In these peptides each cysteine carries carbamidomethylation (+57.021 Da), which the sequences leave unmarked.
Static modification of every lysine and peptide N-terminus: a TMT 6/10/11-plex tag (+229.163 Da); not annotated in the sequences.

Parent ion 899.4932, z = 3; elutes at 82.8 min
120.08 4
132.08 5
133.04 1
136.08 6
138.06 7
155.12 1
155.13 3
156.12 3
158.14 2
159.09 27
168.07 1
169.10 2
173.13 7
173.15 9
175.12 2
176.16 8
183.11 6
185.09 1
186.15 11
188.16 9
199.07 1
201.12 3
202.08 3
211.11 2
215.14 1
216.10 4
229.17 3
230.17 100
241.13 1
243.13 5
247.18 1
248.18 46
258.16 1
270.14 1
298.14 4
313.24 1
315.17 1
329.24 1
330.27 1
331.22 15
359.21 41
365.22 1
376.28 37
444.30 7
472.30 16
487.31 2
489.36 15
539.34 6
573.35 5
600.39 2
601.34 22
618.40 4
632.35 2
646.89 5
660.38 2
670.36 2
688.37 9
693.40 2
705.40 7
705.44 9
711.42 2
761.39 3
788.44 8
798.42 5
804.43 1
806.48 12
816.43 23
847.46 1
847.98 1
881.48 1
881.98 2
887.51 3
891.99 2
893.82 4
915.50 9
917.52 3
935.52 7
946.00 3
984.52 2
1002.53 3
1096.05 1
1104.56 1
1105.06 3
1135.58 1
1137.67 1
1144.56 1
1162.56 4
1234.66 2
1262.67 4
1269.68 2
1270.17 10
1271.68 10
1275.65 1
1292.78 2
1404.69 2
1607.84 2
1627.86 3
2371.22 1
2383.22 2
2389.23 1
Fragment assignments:
| m/z | ion |
|---|---|
| 376.28 | y1 +K |
| 489.36 | y2 +L |
| 618.40 | y3 +E |
| 705.44 | y4 +S |
| 806.48 | y5 +T |
| 935.52 | y6 +E |
| 1292.78 | y7 +K |
| 646.89 | y7++ |
| 711.42 | y8++ +E |
| 847.98 | y10++ +CL |
| 359.21 | b1 +E |
| 472.30 | b2 +L |
| 601.34 | b3 +E |
| 688.37 | b4 +S |
| 816.43 | b5 +Q |
| 915.50 | b6 +V |
| 1002.53 | b7 +S |
| 1162.56 | b8 +C |
| 1275.65 | b9 +L |
| 1404.69 | b10 +E |
| 881.48 | b11++ +K |
| 946.00 | b12++ +E |
| 1104.56 | b15++ +TSE |
| 600.39 | y3-H2O |
| 917.52 | y6-H2O |
| 670.36 | b4-H2O |
| 798.42 | b5-H2O |
| 984.52 | b7-H2O |
| 1144.56 | b8-H2O |
| 1096.05 | b15-NH3++ |
| 331.22 | a1 |
| 444.30 | a2 |
| 573.35 | a3 |
| 660.38 | a4 |
| 788.44 | a5 |
| 887.51 | a6 |
| 893.82 | precursor-NH3+++ |
| 215.14 | internal-LE-CO |
| 216.10 | internal-SQ |
| 243.13 | internal-LE |
| 315.17 | internal-SQV |
| 487.31 | internal-EK |
| 133.04 | immonium C(cam) |
| 230.17 | cleaved tag |
| 881.98 | b11++ isotope |
| 1105.06 | b15++ isotope |
First choice: ELESQVSCLEKETSELK
How sure: 99%
Other candidates: none close
Modifications: only the fixed ones
Molecular formula: C107[13C]12H201N24[15N]3O40S
Monoisotopic mass: 2695.4558 Da
Precursor error: +0.7 ppm
Explained intensity: 62%
Protein: Ribosome-binding protein 1 (Rrbp1, Q99PL5)
Residues: 1191-1207
Species: Mus musculus
Residues whose order the peaks leave open: none

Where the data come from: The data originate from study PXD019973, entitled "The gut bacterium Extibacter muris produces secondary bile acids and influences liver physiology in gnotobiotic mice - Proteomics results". Species: Mus musculus. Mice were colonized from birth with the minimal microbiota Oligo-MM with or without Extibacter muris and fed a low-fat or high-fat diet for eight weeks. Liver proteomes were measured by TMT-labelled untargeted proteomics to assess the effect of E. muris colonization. Experimental condition: material: liver. For digestion, trypsin was used. The measurements were made on Q Exactive HF.